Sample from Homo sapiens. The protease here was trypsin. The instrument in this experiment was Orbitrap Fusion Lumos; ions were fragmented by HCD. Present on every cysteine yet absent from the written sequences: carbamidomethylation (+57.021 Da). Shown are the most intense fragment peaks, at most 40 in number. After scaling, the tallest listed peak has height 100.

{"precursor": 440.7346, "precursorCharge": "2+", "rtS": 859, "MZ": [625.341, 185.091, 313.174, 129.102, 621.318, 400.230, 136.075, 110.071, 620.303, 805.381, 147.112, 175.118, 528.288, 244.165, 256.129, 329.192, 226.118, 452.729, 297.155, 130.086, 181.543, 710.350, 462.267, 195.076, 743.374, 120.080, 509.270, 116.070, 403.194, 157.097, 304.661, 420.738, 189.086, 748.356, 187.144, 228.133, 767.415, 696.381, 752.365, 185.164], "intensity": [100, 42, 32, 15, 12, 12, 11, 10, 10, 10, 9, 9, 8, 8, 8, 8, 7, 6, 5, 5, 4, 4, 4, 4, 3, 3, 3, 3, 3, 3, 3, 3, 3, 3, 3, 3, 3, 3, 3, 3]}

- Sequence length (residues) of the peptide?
  Residues: 9.

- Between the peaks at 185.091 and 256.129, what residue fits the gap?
  Measured gap 71.038 versus residue mass 71.037: a match to alanine (A).

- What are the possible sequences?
  - (ac)-AAAPQAPGR: very high, 99%

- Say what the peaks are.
  157.097 is a2 | 175.118 is y1 | 185.091 is b2 | 226.118 is PQ internal | 228.133 is a3 | 256.129 is b3 | 297.155 is APQ internal | 304.661 is y6-NH3^2+ | 313.174 is y6^2+ | 329.192 is y3 | 400.230 is y4 | 528.288 is y5 | 625.341 is y6 | 696.381 is y7 | 767.415 is y8